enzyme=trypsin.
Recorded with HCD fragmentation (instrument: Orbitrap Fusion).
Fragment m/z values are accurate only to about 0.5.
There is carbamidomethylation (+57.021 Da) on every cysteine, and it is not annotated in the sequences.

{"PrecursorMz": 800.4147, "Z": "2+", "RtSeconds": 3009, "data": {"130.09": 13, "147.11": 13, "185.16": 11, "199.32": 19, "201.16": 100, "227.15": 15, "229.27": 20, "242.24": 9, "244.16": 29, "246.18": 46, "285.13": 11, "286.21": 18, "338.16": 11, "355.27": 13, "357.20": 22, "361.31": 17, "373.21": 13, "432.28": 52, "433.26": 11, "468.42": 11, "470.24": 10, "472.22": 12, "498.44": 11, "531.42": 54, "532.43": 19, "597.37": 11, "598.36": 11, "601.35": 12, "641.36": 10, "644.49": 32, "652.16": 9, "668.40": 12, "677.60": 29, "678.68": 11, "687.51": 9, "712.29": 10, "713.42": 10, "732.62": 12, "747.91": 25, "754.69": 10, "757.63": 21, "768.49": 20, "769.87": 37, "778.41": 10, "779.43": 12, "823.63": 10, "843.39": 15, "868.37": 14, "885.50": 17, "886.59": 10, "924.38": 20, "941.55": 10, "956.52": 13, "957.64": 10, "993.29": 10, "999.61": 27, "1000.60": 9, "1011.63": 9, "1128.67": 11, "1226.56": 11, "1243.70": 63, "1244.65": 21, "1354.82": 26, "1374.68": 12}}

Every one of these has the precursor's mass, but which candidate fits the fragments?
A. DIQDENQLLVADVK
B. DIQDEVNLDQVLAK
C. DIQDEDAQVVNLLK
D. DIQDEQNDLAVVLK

Choose A, DIQDENQLLVADVK.

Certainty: very strong, 99%
Matched peaks: 130.09 y1-NH3 | 147.11 y1 | 201.16 a2 | 229.27 b2 or y2-NH3 | 246.18 y2 | 357.20 b3 | 361.31 y3 | 432.28 y4 | 433.26 y4+i | 472.22 b4 | 531.42 y5 | 532.43 y5+i | 601.35 b5 | 644.49 y6 | 757.63 y7 | 843.39 b7 | 885.50 y8 | 886.59 y8+i | 956.52 b8 | 999.61 y9 | 1000.60 y9+i | 1128.67 y10 | 1243.70 y11 | 1244.65 y11+i | 1354.82 b12 or y12-NH3